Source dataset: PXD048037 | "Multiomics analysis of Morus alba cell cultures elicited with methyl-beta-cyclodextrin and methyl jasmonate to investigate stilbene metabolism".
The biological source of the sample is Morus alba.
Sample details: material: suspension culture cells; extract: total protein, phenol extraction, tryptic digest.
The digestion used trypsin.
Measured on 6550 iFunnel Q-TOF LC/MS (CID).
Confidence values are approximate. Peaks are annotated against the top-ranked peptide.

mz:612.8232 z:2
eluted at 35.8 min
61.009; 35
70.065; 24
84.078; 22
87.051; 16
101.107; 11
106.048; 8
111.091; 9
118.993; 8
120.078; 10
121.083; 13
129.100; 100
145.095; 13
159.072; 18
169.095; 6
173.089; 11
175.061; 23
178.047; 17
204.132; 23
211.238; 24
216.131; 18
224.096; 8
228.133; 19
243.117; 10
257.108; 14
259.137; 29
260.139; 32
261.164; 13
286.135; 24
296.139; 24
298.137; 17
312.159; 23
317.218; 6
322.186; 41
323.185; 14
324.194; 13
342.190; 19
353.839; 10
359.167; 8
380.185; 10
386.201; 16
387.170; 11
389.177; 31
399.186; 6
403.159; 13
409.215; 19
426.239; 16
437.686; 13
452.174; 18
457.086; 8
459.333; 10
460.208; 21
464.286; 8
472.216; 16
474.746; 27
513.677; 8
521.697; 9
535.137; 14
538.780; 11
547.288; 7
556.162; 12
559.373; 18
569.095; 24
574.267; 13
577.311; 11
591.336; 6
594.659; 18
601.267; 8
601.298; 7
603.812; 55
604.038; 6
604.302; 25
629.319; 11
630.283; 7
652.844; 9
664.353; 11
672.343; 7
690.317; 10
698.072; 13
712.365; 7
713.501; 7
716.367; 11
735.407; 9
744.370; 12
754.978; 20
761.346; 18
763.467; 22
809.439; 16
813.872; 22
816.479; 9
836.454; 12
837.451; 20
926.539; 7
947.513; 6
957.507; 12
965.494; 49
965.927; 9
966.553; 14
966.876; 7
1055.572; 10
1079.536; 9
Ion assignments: 101.107 -> K immonium, 204.132 -> y2, 243.117 -> b2-NH3, 260.139 -> b2, 317.218 -> y3, 464.286 -> y4, 472.216 -> b4-H2O, 474.746 -> y9-NH3²⁺, 538.780 -> y10-NH3²⁺, 547.288 -> y10²⁺, 603.812 -> prec-H2O²⁺, 604.302 -> prec-NH3²⁺, 664.353 -> y6, 690.317 -> b6, 735.407 -> y7, 761.346 -> b7, 836.454 -> y8, 965.494 -> y9
ID: MKETAEAFLGK
Reliability: 0.90
Runners-up: none
Mods: none; Molecular formula: C54H89N13O17S; Precursor error: +8.0 ppm; Bond coverage: 9 of 10; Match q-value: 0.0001